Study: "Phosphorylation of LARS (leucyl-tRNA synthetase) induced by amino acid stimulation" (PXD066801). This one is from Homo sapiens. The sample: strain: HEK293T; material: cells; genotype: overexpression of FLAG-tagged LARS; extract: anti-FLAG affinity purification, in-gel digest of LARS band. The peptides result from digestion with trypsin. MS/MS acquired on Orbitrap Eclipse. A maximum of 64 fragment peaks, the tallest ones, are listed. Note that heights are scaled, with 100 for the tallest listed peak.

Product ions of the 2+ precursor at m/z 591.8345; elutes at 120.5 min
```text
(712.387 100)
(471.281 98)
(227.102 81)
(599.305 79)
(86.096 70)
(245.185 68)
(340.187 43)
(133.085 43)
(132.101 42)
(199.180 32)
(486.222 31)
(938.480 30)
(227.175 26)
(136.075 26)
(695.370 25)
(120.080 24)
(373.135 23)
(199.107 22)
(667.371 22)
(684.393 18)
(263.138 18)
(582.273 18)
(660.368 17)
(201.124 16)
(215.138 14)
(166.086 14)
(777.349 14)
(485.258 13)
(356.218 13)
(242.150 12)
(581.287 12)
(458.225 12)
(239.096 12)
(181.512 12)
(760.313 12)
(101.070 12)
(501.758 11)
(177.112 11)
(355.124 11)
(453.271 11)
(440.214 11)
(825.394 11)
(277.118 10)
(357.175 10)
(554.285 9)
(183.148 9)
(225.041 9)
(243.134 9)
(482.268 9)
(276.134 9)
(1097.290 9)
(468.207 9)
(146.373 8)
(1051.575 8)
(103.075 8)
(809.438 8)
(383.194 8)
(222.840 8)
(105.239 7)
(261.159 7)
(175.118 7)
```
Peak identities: 712.387 [b6], 471.281 [y4], 227.102 [internal-PE], 599.305 [b5], 86.096 [Imm-L/I], 245.185 [y2], 340.187 [internal-IPE], 132.101 [y1], 199.180 [a2], 486.222 [internal-IEEN], 938.480 [b8], 227.175 [b2], 373.135 [internal-EEN], 199.107 [internal-PE-CO], 684.393 [a6], 582.273 [b5-NH3], 215.138 [internal-IE-CO], 485.258 [b4], 356.218 [b3], 581.287 [b5-H2O], 355.124 [internal-EEN-H2O], 453.271 [y4-H2O], 357.175 [internal-ENI], 243.134 [internal-IE], 1051.575 [b9], 809.438 [b7]
Possible identities:
1) IIEENIPELL, 99%
Calculated monoisotopic mass: 1181.6544 Da | Precursor mass error: +0.1 ppm | Intensity explained: 66% | Bonds covered: 8 of 9 | From protein: Nuclear RNA export factor 1 (NXF1, Q9UBU9) | Taxon: Homo sapiens | Observed mass: 1181.654 Da | Residues the ladder does not order: none